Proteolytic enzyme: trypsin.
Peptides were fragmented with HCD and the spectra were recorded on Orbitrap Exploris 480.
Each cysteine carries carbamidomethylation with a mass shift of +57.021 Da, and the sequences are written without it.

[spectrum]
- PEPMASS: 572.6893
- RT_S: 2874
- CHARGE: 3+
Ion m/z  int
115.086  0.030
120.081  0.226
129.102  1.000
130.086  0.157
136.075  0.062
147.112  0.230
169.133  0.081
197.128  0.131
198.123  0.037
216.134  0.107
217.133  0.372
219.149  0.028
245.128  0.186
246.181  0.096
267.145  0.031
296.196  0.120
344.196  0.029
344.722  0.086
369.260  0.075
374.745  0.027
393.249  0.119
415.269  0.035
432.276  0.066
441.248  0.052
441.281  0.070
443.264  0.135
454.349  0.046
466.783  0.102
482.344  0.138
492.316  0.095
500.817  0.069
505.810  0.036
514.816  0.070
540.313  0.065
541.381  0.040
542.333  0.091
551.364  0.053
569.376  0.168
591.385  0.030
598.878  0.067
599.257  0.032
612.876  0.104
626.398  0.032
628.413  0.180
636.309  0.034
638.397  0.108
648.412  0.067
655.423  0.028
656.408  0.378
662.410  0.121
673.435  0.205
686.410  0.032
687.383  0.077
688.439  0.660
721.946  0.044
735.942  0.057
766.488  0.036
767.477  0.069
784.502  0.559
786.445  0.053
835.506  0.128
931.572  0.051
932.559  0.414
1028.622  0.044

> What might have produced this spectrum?
#1 RLVLSSKPFPVVFVK (confidence 0.99)

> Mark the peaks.
120.081: immonium F
129.102: y1-H2O
130.086: y1-NH3
147.112: y1
197.128: y3++
198.123: internal SK-H2O
216.134: internal SK
217.133: internal PF-CO
245.128: internal PF
246.181: y2
296.196: y5++
344.196: internal FPV
344.722: y6++
369.260: b3
393.249: y3
432.276: b8-H2O++
441.248: internal PFPV
441.281: b8++
443.264: internal FPVV
454.349: a4
466.783: y8++
482.344: b4
492.316: y4
505.810: b9-H2O++
514.816: b9++
541.381: a5
542.333: internal PVVFV
551.364: b5-H2O
569.376: b5
591.385: y5
612.876: b11++
628.413: a6
638.397: b6-H2O
656.408: b6
662.410: b12++
687.383: internal PFPVVF
688.439: y6
735.942: b13++
766.488: b7-H2O
767.477: b7-NH3
784.502: b7
835.506: y7
932.559: y8
1028.622: b9